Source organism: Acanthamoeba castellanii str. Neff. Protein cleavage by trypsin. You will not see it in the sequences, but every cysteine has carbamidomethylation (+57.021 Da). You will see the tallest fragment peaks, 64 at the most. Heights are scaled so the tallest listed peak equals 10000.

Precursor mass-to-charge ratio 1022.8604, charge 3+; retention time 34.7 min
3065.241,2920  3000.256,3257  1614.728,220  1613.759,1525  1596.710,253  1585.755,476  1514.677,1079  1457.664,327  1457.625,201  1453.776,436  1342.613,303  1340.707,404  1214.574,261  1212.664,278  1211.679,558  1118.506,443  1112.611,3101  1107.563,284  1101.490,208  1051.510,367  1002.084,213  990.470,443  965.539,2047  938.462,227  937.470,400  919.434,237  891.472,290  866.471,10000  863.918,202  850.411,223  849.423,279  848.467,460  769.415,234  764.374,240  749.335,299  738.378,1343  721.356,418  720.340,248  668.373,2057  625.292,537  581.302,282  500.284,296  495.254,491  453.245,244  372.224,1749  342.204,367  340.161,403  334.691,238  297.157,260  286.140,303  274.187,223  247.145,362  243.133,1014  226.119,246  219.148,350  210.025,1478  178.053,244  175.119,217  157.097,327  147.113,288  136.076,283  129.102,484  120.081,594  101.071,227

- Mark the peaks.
  101.071 -> imm Q, 120.081 -> imm F, 129.102 -> a2, 136.076 -> imm Y, 147.113 -> y1, 157.097 -> b2, 219.148 -> internal-VF-CO, 226.119 -> internal-PQ, 243.133 -> internal-LE, 247.145 -> internal-VF, 286.140 -> b3, 297.157 -> internal-APQ, 334.691 -> y7^2, 340.161 -> internal-PNQ, 342.204 -> internal-VLE, 372.224 -> y3, 453.245 -> internal-PNQI, 495.254 -> internal-PTPAGA, 500.284 -> y5, 581.302 -> internal-PNQIQ, 625.292 -> b6, 668.373 -> y7, 721.356 -> b7-NH3, 738.378 -> b7, 769.415 -> y8, 848.467 -> y9-H2O, 849.423 -> b8-NH3, 866.471 -> y9, 937.470 -> b9, 965.539 -> y10, 1051.510 -> b10, 1112.611 -> y11, 1211.679 -> y12, 1214.574 -> b11, 1340.707 -> y13, 1457.664 -> b13, 1514.677 -> b14, 1585.755 -> a15, 1596.710 -> b15-NH3, 1613.759 -> b15

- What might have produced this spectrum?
  GVEPNQIQANYQDGVLEVFVPTPAGAPQK
Match probability: 99%

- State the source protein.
  Hsp20/alpha crystallin superfamily protein (ACA1_390590, L8GQ10), residues 144 to 172.

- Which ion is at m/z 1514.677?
  The m/z 1514.677 peak is b14, meaning the first 14 residues (GVEPNQIQANYQDG), charge 1+.

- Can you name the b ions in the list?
  b2, b3, b6, b7, b9, b10, b11, b13, b14 and b15.